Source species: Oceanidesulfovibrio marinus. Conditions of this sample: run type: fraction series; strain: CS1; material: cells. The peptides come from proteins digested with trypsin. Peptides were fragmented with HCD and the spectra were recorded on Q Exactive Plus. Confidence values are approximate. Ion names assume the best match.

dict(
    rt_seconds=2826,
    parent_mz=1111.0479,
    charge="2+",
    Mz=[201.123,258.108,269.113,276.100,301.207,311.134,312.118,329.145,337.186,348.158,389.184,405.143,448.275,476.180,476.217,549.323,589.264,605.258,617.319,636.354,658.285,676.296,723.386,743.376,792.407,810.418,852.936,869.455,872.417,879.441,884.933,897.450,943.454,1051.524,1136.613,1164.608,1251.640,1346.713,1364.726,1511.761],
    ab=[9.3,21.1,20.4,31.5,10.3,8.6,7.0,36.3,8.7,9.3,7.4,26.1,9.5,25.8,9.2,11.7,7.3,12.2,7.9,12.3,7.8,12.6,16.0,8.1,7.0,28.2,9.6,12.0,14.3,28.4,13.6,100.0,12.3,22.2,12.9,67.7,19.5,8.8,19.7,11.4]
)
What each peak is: y2 +SY 269.113, b1 +(tmt)-A 301.207, b2 +F 448.275, b3 +T 549.323, b4 +S 636.354, b5 +S 723.386, b6 +S 810.418, b7 +S 897.450, b9 +PG 1051.524, b10 +I 1164.608, b11 +S 1251.640, b12 +L 1364.726, b13 +M(ox) 1511.761, b6-H2O 792.407, b7-H2O 879.441, b12-H2O 1346.713, a7 869.455, a10 1136.613, int(IS) 201.123, int(QE) 258.108, int(M(ox)Q) 276.100, int(QEA-H2O) 311.134, int(QEA) 329.145, int(SLM(ox)) 348.158, int(LM(ox)Q) 389.184, int(M(ox)QE) 405.143, int(M(ox)QEA) 476.180, int(SLM(ox)Q) 476.217
Best match: (tmt)-AFTSSSSPGISLM(ox)QEAISY (99%)
PTMs: a TMT 6/10/11-plex tag on the N-terminus and oxidation on M13; Elemental formula: C94[13C]4H154N21[15N]O34S; Calculated mass: 2220.0823 Da; Cleavage: one end was not made by the enzyme; Order not shown by the fragments: P8-G9, Q14-I17, S18-Y19